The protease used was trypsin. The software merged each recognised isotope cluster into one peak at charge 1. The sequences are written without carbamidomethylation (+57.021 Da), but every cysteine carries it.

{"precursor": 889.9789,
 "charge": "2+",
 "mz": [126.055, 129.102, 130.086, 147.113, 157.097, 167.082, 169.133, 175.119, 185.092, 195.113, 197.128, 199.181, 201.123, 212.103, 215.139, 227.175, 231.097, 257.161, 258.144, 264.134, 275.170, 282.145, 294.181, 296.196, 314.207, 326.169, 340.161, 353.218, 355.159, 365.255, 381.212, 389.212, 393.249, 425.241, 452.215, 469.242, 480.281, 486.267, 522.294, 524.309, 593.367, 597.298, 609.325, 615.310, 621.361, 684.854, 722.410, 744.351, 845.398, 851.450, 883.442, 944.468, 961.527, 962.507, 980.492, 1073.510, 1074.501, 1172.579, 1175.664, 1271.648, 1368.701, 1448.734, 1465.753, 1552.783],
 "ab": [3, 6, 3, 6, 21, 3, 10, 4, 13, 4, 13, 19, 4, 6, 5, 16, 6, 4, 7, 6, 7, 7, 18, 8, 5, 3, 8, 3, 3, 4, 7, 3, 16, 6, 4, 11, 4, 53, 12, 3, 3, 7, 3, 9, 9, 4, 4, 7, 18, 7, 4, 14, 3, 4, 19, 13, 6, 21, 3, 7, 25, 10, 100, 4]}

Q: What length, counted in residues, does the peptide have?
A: Number of residues: 16.

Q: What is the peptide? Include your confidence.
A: ILSPPVVEVTEEPNQK
Reliability: 99%
Next best: n/a

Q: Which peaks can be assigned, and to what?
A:
y1 147.11
y2 275.17
y3 389.21
y4 486.27
y5 615.31
y6 744.35
y7 845.40
y8 944.47
y9 1073.51
y10 1172.58
y11 1271.65
y12 1368.70
y12 2+ 684.85
y13 1465.75
y14 1552.78
b2 227.18
b3 314.21
y1-H2O 129.10
y1-NH3 130.09
y2-H2O 257.16
y2-NH3 258.14
y4-NH3 469.24
y5-H2O 597.30
y13-NH3 1448.73
b3-H2O 296.20
b4-H2O 393.25
a2 199.18
internal SP-CO 157.10
internal SP-H2O 167.08
internal PV-CO 169.13
internal SP 185.09
internal PP 195.11
internal PV 197.13
internal LS 201.12
internal PN 212.10
internal TE 231.10
internal SPP-H2O 264.13
internal SPP 282.15
internal PPV 294.18
internal PNQ 340.16
internal SPPV 381.21
internal PVVE 425.24
internal PPVVE 522.29
internal PVVEV 524.31
internal PPVVEV 621.36

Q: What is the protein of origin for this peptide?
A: Protein phosphatase 1L (LOC118273250, A0A2H1WGS4, Spodoptera frugiperda), residues 179 to 194.

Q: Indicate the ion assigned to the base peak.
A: The signal at m/z 1465.753 corresponds to y13, namely the last 13 residues (PPVVEVTEEPNQK), charge 1+.